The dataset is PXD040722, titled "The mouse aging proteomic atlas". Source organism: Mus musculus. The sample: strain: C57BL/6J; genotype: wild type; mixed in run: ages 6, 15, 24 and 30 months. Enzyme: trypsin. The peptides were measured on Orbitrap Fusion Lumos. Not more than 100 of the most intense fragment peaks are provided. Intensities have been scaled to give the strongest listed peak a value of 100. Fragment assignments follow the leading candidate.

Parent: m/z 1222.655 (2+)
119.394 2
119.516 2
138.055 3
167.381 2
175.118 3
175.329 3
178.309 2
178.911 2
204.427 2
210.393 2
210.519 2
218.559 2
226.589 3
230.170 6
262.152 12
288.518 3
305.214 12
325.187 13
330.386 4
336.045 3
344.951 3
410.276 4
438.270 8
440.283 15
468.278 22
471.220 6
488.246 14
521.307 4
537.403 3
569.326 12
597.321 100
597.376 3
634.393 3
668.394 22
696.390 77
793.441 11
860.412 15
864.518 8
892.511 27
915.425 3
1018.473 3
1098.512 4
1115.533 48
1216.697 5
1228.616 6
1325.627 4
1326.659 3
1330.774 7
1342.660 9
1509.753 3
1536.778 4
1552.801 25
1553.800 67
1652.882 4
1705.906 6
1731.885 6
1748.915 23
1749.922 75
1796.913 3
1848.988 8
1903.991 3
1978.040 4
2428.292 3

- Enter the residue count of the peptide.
  The peptide is 20 residues long.

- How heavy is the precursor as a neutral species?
  Result 2443.295 Da; calc: (m/z − 1.00728) × 2.

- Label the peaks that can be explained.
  {"y1+": 175.118, "y2+": 262.152, "y4+": 488.246, "y8+": 860.412, "y10+": 1018.473, "y11+": 1115.533, "y12+": 1228.616, "y13+": 1342.660, "y15+": 1552.801, "y17+": 1748.915, "b1+": 468.278, "b2+": 597.321, "b3+": 696.390, "b4+": 793.441, "b5+": 892.511, "b8+": 1216.697, "y4-NH3+": 471.220, "y11-NH3+": 1098.512, "y13-NH3+": 1325.627, "y17-NH3+": 1731.885, "a1+": 440.283, "a2+": 569.326, "a3+": 668.394, "a5+": 864.518, "internal PLN": 325.187, "internal PLNI": 438.270, "internal PVPLN": 521.307, "internal PVPLNI": 634.393, "cleaved tag": 305.214}

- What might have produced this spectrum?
  [TMTpro]-YEVPVPLNIPSAPSSTPESR
Match confidence: 0.99
Alternatives: n/a

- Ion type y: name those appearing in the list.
  y1, y2, y4, y8, y10, y11, y12, y13, y15 and y17.

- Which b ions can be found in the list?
  b1, b2, b3, b4, b5 and b8.